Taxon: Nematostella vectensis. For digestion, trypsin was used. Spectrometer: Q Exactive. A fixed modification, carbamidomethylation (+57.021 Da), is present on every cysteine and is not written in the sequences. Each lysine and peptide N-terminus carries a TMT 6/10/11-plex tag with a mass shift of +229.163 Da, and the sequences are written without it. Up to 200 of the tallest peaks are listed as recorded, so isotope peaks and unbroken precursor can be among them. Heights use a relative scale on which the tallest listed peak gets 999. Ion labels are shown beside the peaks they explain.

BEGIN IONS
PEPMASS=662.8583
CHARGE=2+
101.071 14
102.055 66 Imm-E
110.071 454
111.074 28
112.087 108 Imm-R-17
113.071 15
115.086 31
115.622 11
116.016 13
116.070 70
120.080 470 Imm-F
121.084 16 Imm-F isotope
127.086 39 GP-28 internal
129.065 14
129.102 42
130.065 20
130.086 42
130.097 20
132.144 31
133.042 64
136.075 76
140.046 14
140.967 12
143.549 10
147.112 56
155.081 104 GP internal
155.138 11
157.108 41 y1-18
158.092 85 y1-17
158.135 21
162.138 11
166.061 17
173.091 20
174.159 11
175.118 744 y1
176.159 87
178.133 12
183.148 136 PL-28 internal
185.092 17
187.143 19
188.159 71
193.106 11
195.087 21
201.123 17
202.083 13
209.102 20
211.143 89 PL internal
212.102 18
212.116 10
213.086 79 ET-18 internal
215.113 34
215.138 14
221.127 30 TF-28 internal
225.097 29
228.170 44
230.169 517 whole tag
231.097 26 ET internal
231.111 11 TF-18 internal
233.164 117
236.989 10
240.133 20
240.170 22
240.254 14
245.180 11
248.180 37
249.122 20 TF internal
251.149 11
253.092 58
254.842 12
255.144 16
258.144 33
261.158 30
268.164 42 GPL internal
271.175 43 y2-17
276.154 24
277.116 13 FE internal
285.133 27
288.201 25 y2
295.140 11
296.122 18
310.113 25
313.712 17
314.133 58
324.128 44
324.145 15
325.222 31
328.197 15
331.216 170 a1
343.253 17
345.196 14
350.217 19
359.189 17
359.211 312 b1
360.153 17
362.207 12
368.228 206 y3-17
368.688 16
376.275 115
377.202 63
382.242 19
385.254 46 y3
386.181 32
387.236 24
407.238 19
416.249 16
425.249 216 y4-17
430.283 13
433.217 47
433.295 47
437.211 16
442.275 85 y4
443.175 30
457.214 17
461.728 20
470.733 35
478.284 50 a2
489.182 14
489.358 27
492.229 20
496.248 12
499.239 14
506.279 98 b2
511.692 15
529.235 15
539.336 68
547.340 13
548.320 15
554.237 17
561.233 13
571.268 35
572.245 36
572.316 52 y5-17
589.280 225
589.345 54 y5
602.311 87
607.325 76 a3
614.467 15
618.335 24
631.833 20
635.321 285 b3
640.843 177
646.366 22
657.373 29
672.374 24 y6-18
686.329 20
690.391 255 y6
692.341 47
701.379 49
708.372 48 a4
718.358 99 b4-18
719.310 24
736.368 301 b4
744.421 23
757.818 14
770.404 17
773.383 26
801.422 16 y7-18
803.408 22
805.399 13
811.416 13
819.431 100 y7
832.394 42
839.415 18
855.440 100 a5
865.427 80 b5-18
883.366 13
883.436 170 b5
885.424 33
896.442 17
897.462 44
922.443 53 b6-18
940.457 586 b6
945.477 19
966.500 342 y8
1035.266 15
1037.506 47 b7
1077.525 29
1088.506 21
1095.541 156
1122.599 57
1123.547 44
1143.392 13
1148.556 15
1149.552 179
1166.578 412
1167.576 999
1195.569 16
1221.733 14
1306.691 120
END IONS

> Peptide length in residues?
The peptide has 9 residues.

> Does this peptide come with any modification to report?
No.

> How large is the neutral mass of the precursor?
Mass (neutral) 1323.702 Da, computed as (m/z − 1.00728) × 2.

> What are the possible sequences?
EFETFGPLR
Posterior probability: 0.99
Other possibilities: n/a

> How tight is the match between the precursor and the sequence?
Compared with the calculated m/z (662.8586), the error amounts to -0.4 ppm.

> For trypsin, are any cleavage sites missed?
Count: 0.